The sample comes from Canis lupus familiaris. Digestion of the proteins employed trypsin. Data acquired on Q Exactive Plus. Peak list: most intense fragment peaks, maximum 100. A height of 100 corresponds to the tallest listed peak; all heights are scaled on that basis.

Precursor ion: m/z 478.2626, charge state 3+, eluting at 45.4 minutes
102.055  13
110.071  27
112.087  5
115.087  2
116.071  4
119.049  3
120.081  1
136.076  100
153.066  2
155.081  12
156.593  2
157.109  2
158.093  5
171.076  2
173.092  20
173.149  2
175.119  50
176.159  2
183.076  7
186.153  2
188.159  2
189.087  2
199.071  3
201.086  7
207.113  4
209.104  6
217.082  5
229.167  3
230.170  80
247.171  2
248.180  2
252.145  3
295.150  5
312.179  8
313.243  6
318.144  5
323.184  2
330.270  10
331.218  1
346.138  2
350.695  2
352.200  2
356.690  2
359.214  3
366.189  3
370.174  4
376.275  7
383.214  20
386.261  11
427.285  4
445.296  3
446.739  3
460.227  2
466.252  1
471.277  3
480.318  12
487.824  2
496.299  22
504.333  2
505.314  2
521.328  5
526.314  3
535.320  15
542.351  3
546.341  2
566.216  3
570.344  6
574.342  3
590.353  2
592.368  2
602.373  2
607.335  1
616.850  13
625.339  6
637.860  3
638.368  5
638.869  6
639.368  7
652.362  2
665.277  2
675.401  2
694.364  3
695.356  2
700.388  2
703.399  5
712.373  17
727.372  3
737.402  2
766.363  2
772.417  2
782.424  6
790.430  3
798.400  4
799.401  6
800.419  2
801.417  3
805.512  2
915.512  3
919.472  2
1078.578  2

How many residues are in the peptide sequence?
10 residues in total.

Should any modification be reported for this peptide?
Yes, namely a TMT 6/10/11-plex tag on K4.

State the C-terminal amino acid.
That is arginine (R).

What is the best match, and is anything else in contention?
EAYK(+229.16)SEIAHR
Probability: 99%
Not ruled out: none close

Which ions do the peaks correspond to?
* 175.119 = y1
* 312.179 = y2
* 156.593 = y2^2
* 383.214 = y3
* 496.299 = y4
* 625.339 = y5
* 712.373 = y6
* 356.690 = y6^2
* 535.320 = y7^2
* 616.850 = y8^2
* 201.086 = b2
* 157.109 = y1-18
* 158.093 = y1-17
* 295.150 = y2-17
* 366.189 = y3-17
* 607.335 = y5-18
* 694.364 = y6-18
* 526.314 = y7-18^2
* 183.076 = b2-18
* 346.138 = b3-18
* 703.399 = b4-18
* 352.200 = b4-18^2
* 790.430 = b5-18
* 919.472 = b6-18
* 102.055 = a1
* 173.092 = a2
* 189.087 = int. SE-28
* 199.071 = int. SE-18
* 209.104 = int. AH
* 217.082 = int. SE
* 427.285 = int. K(+229.16)S-18
* 445.296 = int. K(+229.16)S
* 521.328 = int. YK(+229.16)
* 574.342 = int. K(+229.16)SE
* 592.368 = int. AYK(+229.16)
* 737.402 = int. YK(+229.16)SE
* 110.071 = imm. H
* 112.087 = imm. R-17
* 136.076 = imm. Y
* 230.170 = whole tag

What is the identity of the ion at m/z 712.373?
m/z 712.373: y6, the last 6 residues (SEIAHR), charge 1+.

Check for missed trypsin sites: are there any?
Cleavage did not occur after K4; the total is 1.